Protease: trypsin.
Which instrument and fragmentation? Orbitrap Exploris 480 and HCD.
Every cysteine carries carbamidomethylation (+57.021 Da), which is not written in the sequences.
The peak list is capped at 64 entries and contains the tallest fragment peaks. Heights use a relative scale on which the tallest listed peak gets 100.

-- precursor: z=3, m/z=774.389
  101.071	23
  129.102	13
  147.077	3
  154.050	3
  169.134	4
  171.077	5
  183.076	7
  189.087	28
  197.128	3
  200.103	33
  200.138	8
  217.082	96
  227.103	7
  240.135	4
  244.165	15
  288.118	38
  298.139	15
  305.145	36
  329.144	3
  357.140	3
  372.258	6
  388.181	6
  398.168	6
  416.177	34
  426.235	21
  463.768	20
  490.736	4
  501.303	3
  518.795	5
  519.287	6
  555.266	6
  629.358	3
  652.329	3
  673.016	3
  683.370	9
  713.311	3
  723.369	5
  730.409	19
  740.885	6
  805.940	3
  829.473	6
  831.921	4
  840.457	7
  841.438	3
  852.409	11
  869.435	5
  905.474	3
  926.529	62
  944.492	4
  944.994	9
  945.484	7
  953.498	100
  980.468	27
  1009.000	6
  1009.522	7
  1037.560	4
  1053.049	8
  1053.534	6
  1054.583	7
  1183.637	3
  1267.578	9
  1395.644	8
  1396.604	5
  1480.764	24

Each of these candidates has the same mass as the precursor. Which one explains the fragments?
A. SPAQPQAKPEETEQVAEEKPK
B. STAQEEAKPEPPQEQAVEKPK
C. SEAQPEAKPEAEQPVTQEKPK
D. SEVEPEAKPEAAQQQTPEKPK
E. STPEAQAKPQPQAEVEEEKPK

C

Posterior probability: 0.99
Peak assignments: immonium Q at 101.071 | y(1)-18 at 129.102 | internal-PV-28 at 169.134 | a(2) at 189.087 | internal-PV at 197.128 | internal-AQ at 200.103 | internal-AK at 200.138 | b(2) at 217.082 | internal-PE at 227.103 | y(2) at 244.165 | b(3) at 288.118 | internal-PEA at 298.139 | internal-EAQ at 329.144 | y(3) at 372.258 | a(4) at 388.181 | b(4)-18 at 398.168 | b(4) at 416.177 | internal-PEAK at 426.235 | y(8)^2+ at 463.768 | y(4) at 501.303 | y(9)-18^2+ at 518.795 | y(9)-17^2+ at 519.287 | y(5) at 629.358 | internal-PEAKPE at 652.329 | internal-PVTQEK at 683.370 | b(7) at 713.311 | y(6) at 730.409 | y(13)^2+ at 740.885 | y(7) at 829.473 | y(15)^2+ at 840.457 | y(8) at 926.529 | y(17)-18^2+ at 944.492 | y(17)-18^2+ M+1 at 944.994 | y(17)^2+ at 953.498 | y(9)-17 at 1037.560 | y(19)^2+ at 1053.049 | y(9) at 1054.583 | y(10) at 1183.637 | b(12) at 1267.578 | b(13) at 1395.644 | y(13) at 1480.764